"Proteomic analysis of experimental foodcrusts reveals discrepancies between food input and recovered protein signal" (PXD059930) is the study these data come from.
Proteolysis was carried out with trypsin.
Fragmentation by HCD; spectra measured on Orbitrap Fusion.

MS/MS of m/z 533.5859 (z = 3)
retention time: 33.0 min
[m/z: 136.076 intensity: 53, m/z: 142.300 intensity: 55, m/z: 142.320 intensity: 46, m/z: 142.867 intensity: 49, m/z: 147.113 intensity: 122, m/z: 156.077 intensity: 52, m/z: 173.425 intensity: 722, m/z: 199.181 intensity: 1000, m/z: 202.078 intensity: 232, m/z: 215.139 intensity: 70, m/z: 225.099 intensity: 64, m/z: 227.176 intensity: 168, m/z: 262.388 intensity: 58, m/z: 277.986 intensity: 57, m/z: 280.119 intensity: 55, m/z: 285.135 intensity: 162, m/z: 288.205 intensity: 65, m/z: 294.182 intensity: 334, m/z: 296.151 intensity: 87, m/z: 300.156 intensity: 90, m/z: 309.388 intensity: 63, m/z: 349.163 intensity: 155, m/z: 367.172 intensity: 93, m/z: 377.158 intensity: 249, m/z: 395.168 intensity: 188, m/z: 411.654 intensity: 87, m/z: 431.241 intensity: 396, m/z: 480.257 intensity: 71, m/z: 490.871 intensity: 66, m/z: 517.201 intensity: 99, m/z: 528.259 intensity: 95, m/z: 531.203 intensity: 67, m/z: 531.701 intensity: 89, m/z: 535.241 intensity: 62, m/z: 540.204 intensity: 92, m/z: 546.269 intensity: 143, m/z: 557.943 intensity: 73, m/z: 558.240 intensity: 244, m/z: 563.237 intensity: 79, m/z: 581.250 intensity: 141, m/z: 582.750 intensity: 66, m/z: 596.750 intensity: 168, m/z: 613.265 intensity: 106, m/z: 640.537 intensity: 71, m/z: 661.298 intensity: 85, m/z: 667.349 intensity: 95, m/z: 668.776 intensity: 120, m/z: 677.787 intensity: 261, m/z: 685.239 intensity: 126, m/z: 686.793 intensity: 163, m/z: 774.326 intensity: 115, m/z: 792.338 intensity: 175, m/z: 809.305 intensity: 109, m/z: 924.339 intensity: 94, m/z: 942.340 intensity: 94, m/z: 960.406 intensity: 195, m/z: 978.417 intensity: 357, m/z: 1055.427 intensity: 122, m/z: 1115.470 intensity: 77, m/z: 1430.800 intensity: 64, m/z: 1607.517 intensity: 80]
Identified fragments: 147.113: y1 +K, 294.182: y2 +F, 431.241: y3 +H, 546.269: y4 +N(+0.98), 661.298: y5 +D, 792.338: y6 +M, 978.417: y7 +W, 1115.470: y8 +H, 558.240: y8++, 686.793: y11++ +EGA, 227.176: b2 +LL, 528.259: y4-H2O, 774.326: y6-H2O, 960.406: y7-H2O, 613.265: y10-H2O++, 677.787: y11-H2O++, 199.181: a2, 285.135: int. HF, 300.156: int. LEG, 395.168: int. EGAH
Proposed peptides: {"LLEGAHWMDN(+0.98)HFK": "near certain"}
Modified residues: deamidation on N10
Error: +0.7 ppm
Explained intensity: 51%
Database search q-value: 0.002